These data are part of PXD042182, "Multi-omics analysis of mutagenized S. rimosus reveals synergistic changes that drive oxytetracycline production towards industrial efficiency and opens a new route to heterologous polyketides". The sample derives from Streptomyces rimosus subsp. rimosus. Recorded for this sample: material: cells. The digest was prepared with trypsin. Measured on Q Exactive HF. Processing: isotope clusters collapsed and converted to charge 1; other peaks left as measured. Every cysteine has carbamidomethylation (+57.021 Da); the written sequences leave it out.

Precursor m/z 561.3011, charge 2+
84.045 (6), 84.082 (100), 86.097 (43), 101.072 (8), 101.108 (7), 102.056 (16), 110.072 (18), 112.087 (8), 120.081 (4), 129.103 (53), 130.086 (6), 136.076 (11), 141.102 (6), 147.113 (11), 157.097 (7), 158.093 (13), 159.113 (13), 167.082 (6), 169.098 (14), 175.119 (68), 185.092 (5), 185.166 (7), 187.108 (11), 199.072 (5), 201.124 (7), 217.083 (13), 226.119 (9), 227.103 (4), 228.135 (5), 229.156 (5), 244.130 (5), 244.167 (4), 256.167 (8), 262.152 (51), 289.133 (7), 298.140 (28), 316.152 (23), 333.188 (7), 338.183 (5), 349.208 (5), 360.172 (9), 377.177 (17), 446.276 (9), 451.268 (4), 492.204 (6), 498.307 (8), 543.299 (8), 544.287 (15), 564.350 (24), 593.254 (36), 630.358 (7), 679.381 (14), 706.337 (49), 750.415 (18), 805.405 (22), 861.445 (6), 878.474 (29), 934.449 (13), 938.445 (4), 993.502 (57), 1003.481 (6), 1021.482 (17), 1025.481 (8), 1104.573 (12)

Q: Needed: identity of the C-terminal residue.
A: Arginine (R)

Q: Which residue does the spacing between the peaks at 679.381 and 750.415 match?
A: Gap: 71.034 | Match: alanine (A) | Residue mass: 71.037

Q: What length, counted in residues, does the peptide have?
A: Residue count: 9.

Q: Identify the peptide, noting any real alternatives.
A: KDQADLIYR [secure, 99%]

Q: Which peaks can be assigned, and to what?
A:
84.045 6 Q-NH3 immonium
84.082 100 K-NH3 immonium
86.097 43 L/I immonium
101.072 8 Q immonium
101.108 7 a1
102.056 16 ?
110.072 18 ?
112.087 8 R-NH3 immonium
120.081 4 ?
129.103 53 ?
130.086 6 ?
136.076 11 Y immonium
141.102 6 ?
147.113 11 ?
157.097 7 ?
158.093 13 y1-NH3
159.113 13 ?
167.082 6 ?
169.098 14 ?
175.119 68 y1
185.092 5 ?
185.166 7 ?
187.108 11 ?
199.072 5 ?
201.124 7 ?
217.083 13 ?
226.119 9 b2-H2O
227.103 4 b2-NH3
228.135 5 ?
229.156 5 ?
244.130 5 b2
244.167 4 ?
256.167 8 ?
262.152 51 ?
289.133 7 ?
298.140 28 ?
316.152 23 ?
333.188 7 ?
338.183 5 y2
349.208 5 ?
360.172 9 ?
377.177 17 ?
446.276 9 ?
451.268 4 y3
492.204 6 ?
498.307 8 ?
543.299 8 ?
544.287 15 ?
564.350 24 y4
593.254 36 ?
630.358 7 ?
679.381 14 y5
706.337 49 ?
750.415 18 y6
805.405 22 ?
861.445 6 y7-NH3
878.474 29 y7
934.449 13 ?
938.445 4 ?
993.502 57 y8
1003.481 6 ?
1021.482 17 ?
1025.481 8 ?
1104.573 12 ?

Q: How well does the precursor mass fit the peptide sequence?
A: Calculation gives m/z 561.3011, hence an error of 0.0 ppm.

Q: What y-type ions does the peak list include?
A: y1, y2, y3, y4, y5, y6, y7 and y8.

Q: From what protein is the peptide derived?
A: Protein translocase subunit SecA (secA, A0ABY3Z7G9), residues 413 to 421.